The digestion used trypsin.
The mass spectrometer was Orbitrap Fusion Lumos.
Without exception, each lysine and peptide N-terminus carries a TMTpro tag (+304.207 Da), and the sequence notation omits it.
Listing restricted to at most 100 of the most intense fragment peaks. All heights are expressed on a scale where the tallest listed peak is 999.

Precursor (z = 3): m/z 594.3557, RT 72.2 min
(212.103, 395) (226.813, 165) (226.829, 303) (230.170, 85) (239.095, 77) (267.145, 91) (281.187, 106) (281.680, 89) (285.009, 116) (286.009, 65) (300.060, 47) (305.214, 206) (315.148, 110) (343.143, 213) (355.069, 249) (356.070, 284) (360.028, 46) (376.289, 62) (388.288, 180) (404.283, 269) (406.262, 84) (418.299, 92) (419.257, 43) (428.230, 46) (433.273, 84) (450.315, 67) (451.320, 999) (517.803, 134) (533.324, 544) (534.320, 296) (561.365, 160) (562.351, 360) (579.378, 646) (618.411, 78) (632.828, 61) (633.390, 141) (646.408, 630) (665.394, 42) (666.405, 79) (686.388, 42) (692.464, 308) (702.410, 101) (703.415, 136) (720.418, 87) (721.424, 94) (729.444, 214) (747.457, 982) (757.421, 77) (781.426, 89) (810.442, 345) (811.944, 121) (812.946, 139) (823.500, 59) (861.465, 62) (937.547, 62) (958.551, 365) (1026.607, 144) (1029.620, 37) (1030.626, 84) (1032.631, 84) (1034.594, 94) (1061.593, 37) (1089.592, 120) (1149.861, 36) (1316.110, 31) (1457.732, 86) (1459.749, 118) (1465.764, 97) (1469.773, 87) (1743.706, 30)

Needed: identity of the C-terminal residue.
K = lysine.

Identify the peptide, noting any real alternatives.
VEITPGGMLQK
How sure: 99%

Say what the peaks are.
y_1 451.320, y_2 579.378, y_3 692.464, y_4 823.500, y_6 937.547, y_7 1034.594, y_7++ 517.803, b_1 404.283, b_2 533.324, b_3 646.408, b_4 747.457, b_7 958.551, b_8 1089.592, y_2-H2O 561.365, y_2-NH3 562.351, y_2-NH3++ 281.680, b_4-H2O 729.444, a_1 376.289, a_3 618.411, a_8 1061.593, internal PGG 212.103, internal PGGM 343.143, cleaved tag 305.214

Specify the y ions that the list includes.
y1, y2, y3, y4, y6 and y7.

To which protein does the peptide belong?
Anthranilate synthase component II (Bd0234, Q6MR65), residues 170 to 180.